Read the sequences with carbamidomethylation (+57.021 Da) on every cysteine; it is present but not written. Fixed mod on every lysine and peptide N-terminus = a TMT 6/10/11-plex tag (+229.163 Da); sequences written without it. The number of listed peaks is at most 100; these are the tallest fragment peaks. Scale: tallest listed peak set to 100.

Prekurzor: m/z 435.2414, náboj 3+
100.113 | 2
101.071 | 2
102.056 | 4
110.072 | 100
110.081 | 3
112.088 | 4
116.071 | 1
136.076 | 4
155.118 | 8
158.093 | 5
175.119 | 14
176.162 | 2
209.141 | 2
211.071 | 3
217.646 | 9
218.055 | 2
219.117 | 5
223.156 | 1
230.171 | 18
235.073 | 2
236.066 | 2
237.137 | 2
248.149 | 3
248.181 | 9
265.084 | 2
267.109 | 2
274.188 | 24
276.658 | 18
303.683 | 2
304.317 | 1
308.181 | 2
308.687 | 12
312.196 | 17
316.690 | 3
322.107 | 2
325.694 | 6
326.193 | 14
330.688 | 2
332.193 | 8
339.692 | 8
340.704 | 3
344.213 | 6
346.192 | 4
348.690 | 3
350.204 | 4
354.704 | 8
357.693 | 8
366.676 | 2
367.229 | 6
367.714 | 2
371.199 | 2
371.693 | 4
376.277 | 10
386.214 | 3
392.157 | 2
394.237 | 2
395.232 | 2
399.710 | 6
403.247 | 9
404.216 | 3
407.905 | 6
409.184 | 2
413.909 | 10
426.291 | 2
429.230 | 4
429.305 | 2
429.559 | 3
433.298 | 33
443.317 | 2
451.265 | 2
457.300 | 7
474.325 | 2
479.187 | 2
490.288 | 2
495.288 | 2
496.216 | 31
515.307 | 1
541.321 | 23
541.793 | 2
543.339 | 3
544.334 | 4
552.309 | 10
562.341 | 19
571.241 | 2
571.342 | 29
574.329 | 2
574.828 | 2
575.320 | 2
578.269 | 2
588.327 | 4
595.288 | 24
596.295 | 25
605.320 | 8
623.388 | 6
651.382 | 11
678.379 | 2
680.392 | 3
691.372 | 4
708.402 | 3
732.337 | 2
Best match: M(ox)LDHEGK
Match confidence: 99%
Formula: C50[13C]8H96N12[15N]2O17S
Monoisotopic mass: 1302.7008 Da
Backbone bonds with an ion: 5 of 6
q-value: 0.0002
Protein: Pre-mRNA-splicing factor ISY1 homolog (Isy1, Q6AYB3)
Residues: 106-112
Organism: Rattus norvegicus
Neutral mass: 1302.702 Da
Annotated peaks: {"110.072": "imm. H", "433.298": "y2+", "541.321": "b3-CH4SO+", "562.341": "y3+", "230.171": "cleaved tag", "413.909": "parent-CH4SO+++", "376.277": "y1+", "605.320": "b3+", "371.693": "b4++", "102.056": "imm. E", "350.204": "y4++", "544.334": "y3-H2O+", "678.379": "b4-CH4SO+", "426.291": "b2-CH4SO+", "490.288": "b2+"}

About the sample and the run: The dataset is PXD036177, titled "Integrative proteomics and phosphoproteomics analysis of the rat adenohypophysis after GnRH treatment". The sample under study is from Rattus norvegicus. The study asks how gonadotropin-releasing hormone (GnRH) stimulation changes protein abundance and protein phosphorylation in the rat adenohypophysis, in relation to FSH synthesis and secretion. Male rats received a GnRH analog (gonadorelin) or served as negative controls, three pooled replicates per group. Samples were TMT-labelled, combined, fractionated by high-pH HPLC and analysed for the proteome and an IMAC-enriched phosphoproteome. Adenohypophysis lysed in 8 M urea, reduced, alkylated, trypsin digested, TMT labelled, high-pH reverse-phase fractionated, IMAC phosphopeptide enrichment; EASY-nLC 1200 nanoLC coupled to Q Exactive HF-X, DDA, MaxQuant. Experimental condition: material: adenohypophysis; multiplexed conditions: negative control and GnRH (gonadorelin) treated. Enzymatic digestion was performed using trypsin. Precursor fragmentation: HCD.